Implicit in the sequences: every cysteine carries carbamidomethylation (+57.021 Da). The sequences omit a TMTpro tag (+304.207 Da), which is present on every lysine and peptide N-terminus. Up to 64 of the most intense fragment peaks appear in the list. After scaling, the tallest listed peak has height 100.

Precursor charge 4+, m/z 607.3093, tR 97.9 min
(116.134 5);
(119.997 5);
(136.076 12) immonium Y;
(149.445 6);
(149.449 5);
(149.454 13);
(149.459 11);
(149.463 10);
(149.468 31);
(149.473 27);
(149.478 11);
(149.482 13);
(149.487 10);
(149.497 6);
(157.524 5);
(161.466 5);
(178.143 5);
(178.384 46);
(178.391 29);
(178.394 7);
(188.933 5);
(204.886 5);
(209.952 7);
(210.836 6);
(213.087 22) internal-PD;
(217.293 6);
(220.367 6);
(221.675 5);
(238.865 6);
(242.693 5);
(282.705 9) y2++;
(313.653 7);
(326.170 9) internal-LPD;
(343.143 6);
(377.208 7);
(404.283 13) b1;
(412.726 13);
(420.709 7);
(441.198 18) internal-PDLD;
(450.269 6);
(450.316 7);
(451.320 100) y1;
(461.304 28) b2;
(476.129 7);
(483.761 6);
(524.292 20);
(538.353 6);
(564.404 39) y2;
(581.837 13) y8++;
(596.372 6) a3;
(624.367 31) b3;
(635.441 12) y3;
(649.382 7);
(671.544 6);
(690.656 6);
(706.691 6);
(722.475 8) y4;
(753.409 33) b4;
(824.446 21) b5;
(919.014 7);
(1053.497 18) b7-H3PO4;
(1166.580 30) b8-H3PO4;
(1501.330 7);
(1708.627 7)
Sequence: VGYEACS[Phospho]LPDLDSALK
ID confidence: 98%
Other possibilities: none in contention
PTMs: phosphorylation on S7
Chemical formula: C91[13C]14H171N20[15N]4O36PS
Precursor error: -0.7 ppm
Share of listed intensity explained: 49%
Cleavages seen: 10 of 15
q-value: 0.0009
Organism: Mus musculus
Neutral mass: 2425.208 Da
Residues whose order the peaks leave open: C6-L8, P9-D12

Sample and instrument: Sample from Mus musculus. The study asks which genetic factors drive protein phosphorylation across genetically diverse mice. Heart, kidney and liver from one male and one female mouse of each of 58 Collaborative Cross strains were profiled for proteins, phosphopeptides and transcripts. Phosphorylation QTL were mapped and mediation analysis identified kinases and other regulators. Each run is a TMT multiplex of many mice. Conditions of this sample: strain: Collaborative Cross strains (mixed in multiplex); material: kidney; treatment: fasted 6 hours; extract: Fe-NTA phosphopeptide enrichment; multiplexed samples: male and female mice of 58 Collaborative Cross strains plus pooled reference. Cleaved with trypsin. Fragmentation used: HCD.